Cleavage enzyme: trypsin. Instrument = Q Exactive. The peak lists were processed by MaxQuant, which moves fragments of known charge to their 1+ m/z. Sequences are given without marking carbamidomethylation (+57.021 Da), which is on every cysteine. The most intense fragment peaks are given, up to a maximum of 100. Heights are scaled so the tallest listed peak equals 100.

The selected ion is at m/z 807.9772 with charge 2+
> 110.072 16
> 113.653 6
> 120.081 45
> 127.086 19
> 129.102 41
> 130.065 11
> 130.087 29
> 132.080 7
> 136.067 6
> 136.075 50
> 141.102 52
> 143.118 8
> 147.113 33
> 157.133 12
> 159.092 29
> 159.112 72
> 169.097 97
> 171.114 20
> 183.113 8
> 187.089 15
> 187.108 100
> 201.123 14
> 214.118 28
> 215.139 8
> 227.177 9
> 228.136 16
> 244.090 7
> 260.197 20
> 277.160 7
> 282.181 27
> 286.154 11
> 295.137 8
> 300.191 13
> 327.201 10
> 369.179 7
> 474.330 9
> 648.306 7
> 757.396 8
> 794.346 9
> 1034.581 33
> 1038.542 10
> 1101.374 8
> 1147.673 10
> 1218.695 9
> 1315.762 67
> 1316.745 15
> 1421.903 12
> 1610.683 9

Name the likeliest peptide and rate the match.
  SVLPAIGNEFITIIK | very strong

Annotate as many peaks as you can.
120.081 -> imm. F, 129.102 -> y1-H2O, 130.087 -> y1-NH3, 143.118 -> internal IG-CO, 147.113 -> y1, 159.112 -> a2, 169.097 -> b2-H2O, 171.114 -> internal IG, 187.108 -> b2, 215.139 -> internal IT, 227.177 -> internal II, 260.197 -> y2, 282.181 -> b3-H2O, 300.191 -> b3, 474.330 -> y4, 1034.581 -> y9, 1147.673 -> y10, 1315.762 -> y12

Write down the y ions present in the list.
y1, y2, y4, y9, y10 and y12.

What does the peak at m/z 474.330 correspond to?
At m/z 474.330: y4, corresponding to the last 4 residues (TIIK), charge 1+.